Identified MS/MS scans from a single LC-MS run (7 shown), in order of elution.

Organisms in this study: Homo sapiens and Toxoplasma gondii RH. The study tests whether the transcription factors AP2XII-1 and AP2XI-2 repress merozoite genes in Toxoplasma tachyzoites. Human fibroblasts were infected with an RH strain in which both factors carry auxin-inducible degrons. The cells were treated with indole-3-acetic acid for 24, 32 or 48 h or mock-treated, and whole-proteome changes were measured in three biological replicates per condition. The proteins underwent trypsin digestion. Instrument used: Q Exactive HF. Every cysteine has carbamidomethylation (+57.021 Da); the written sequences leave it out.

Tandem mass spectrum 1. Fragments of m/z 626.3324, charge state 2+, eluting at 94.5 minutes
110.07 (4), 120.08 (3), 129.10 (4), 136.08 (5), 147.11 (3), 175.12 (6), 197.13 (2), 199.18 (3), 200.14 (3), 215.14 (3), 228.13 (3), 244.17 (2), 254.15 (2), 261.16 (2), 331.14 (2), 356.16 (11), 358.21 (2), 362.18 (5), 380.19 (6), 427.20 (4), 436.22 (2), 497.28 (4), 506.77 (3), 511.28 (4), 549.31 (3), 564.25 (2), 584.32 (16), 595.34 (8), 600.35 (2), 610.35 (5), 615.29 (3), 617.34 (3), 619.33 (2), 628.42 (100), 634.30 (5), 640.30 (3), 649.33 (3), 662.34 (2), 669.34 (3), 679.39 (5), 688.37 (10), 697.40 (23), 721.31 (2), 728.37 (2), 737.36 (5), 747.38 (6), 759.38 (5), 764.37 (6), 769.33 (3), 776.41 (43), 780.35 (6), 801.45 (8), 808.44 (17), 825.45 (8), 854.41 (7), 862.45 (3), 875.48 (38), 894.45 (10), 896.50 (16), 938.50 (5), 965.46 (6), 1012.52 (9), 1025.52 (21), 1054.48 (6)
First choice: [-17.0265]-QIMAQLSGHGVK
Posterior probability: 99%
Matched peaks: {"y7": 697.40, "y8-NH3": 808.44, "y6": 584.32, "y9": 896.50, "b3": 356.16, "y8": 825.45, "y7-H2O": 679.39, "y1-H2O": 129.10, "immonium H": 110.07, "y5": 497.28, "b4": 427.20, "y1": 147.11, "a2": 197.13, "int MAQ": 331.14}

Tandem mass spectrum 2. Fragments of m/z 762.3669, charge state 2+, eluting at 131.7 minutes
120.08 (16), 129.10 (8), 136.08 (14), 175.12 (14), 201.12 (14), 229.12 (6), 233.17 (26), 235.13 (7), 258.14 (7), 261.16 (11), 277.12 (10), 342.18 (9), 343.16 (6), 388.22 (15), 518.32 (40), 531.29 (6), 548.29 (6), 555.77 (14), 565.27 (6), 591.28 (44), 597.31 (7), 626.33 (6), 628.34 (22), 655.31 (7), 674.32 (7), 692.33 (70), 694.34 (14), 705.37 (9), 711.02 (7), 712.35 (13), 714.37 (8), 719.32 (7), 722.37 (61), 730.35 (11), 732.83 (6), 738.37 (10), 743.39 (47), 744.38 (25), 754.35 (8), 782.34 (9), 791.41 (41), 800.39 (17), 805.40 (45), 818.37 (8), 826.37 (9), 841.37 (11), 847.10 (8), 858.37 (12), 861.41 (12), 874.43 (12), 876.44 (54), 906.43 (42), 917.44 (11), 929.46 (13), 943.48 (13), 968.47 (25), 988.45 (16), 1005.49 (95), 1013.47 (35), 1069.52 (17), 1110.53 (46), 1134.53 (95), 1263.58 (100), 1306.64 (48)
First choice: IFEEEALTWEEK
Posterior probability: 99%
Matched peaks: {"y10": 1263.58, "y8": 1005.49, "y9": 1134.53, "y5": 692.33, "y7": 876.44, "y6": 805.40, "y4": 591.28, "a2": 233.17, "y8-NH3": 988.45, "immonium F": 120.08, "b2": 261.16, "int FE": 277.12, "y1-H2O": 129.10, "y5-H2O": 674.32, "y2-H2O": 258.14, "b6": 719.32}

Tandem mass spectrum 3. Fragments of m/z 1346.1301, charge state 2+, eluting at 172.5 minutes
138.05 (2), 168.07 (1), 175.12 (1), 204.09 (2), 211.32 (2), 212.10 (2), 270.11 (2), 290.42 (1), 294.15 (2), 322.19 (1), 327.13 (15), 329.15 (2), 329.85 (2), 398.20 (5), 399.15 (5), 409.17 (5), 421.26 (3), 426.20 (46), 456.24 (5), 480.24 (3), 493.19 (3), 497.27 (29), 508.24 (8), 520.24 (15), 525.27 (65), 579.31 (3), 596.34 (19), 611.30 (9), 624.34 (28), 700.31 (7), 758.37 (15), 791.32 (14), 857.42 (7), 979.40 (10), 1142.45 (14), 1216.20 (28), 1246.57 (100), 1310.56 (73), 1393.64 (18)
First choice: VPNDVVPGDEVLFPAYSQDEPEM[+15.9949]K
Posterior probability: 90%
Matched peaks: {"y11-CH4SO": 1246.57, "y11": 1310.56, "b5": 525.27, "b4": 426.20, "a5": 497.27, "b6": 624.34, "a6": 596.34, "int PND": 327.13, "y4": 520.24, "y9": 1142.45, "y8": 979.40, "int PGDEVL": 611.30, "b5-NH3": 508.24, "y6-CH4SO": 700.31, "int PGDE": 399.15, "b4-NH3": 409.17, "y4-CH4SO": 456.24, "a4": 398.20, "int PGD": 270.11, "y2": 294.15, "int NDV": 329.15, "int PN": 212.10}

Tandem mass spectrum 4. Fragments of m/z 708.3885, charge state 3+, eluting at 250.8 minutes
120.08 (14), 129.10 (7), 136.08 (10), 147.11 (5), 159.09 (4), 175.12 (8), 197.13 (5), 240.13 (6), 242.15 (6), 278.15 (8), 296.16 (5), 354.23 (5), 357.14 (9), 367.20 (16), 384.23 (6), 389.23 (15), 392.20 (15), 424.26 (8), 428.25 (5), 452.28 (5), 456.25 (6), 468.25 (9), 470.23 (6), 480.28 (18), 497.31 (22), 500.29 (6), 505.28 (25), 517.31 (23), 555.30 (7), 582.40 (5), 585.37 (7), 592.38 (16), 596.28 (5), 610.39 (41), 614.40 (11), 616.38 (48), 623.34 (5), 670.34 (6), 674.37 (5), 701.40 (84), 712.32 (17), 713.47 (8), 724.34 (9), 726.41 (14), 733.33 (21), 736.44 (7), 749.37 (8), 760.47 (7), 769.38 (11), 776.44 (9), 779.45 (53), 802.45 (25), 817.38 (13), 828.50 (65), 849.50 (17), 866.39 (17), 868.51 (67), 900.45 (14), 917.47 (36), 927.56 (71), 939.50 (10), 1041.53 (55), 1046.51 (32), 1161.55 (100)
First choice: QLAALLPAAIDEDTPVINMK
Posterior probability: 99%
Matched peaks: {"y10": 1161.55, "y6": 701.40, "b6": 610.39, "y8": 917.47, "y9": 1046.51, "y7": 802.45, "y4": 505.28, "b5": 497.31, "b5-NH3": 480.28, "b9": 849.50, "b6-H2O": 592.38, "b4-NH3": 367.20, "y3": 392.20, "y8-NH3": 900.45, "int PAAID": 468.25, "y2": 278.15, "int PVIN": 424.26, "y1-H2O": 129.10, "b8-H2O": 760.47, "int PVINM": 555.30, "int PAA": 240.13, "b4": 384.23, "b2": 242.15, "b3-NH3": 296.16, "y1": 147.11, "int PV": 197.13}

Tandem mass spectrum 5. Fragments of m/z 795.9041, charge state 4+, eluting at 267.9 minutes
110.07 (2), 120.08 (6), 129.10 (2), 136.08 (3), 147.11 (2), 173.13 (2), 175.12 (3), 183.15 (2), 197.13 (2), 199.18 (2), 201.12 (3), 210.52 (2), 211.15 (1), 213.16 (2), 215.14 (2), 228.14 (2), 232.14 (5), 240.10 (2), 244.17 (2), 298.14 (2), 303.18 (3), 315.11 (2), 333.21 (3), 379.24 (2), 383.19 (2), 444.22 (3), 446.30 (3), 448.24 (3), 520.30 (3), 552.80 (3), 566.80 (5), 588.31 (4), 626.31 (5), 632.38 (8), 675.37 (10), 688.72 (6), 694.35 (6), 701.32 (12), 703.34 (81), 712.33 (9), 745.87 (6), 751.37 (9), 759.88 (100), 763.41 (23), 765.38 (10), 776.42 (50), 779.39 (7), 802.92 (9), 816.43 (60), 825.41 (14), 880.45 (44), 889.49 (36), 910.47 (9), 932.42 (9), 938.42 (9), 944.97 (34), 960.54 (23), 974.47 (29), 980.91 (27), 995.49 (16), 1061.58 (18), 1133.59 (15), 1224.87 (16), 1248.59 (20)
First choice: ILGCHMIGIHASDLIQECATAITNDISVK
Posterior probability: 99%
Matched peaks: {"b14²⁺": 759.88, "b13²⁺": 703.34, "b15²⁺": 816.43, "y7": 776.42, "b16²⁺": 880.45, "y8": 889.49, "b17²⁺": 944.97, "y9": 960.54, "y10": 1061.58, "b7": 825.41, "y6": 675.37, "b6": 712.33, "b13-H2O²⁺": 694.35, "b10²⁺": 566.80, "y3": 333.21, "y4": 446.30, "int IS": 201.12, "y1-H2O": 129.10, "int IS-CO": 173.13, "y4-NH3²⁺": 215.14, "immonium H": 110.07, "y1": 147.11, "a2": 199.18}

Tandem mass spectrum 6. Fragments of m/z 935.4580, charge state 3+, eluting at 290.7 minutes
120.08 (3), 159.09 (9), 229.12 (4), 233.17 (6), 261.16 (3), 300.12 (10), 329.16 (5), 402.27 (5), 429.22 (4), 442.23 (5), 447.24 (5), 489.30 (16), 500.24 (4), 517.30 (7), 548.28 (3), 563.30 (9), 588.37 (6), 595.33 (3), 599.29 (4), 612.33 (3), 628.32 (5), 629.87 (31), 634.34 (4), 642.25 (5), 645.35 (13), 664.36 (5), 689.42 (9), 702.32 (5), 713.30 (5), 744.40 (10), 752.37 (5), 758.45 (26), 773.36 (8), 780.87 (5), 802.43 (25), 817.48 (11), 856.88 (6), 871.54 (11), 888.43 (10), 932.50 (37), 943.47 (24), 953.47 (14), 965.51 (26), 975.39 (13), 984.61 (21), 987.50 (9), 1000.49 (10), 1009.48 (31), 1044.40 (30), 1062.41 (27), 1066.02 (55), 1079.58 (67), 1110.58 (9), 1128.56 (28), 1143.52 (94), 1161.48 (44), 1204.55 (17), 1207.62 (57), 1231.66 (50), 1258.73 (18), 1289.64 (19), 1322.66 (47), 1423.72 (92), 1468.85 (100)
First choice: VVHCCGFDSVPSDLSCLLLQDAALK
Posterior probability: 90%
Matched peaks: {"y20-H2O²⁺": 1066.02, "y11": 1231.66, "b10": 1161.48, "b9-H2O": 1044.40, "b9": 1062.41, "y7": 758.45, "y9": 984.61, "b8": 975.39, "y6": 645.35, "y8": 871.54, "int PSD": 300.12, "y5": 517.30, "y12-NH3²⁺": 664.36, "y4": 402.27, "y6-NH3": 628.32, "int PSDLS": 500.24, "immonium F": 120.08}
Probable second peptide in the scan: FLWTNEFDQTVSALAK, 2+, precursor 935.48. Ions: b2 261.16, b3 447.24, y5 489.30, y6 588.37, y7 689.42, y8 817.48, y9 932.50, y10 1079.58, y12 1322.66, y13 1423.72

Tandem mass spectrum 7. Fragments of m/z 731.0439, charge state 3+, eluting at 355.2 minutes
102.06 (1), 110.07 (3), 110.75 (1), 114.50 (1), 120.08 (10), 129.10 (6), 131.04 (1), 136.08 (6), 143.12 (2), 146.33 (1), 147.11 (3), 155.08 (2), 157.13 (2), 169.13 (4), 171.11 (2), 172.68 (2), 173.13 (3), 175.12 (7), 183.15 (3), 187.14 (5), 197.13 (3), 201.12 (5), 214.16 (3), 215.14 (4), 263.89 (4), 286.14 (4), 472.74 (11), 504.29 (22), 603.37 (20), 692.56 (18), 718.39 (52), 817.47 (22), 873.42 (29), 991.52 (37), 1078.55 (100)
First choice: QILCDELAAVSSSVDALMLR
Posterior probability: 90%
Matched peaks: {"y10": 1078.55, "y6": 718.39, "y9": 991.52, "y7": 817.47, "y5": 603.37, "y1": 175.12, "int VDA": 286.14, "a2": 214.16, "int AV": 171.11, "int AV-CO": 143.12, "immonium E": 102.06}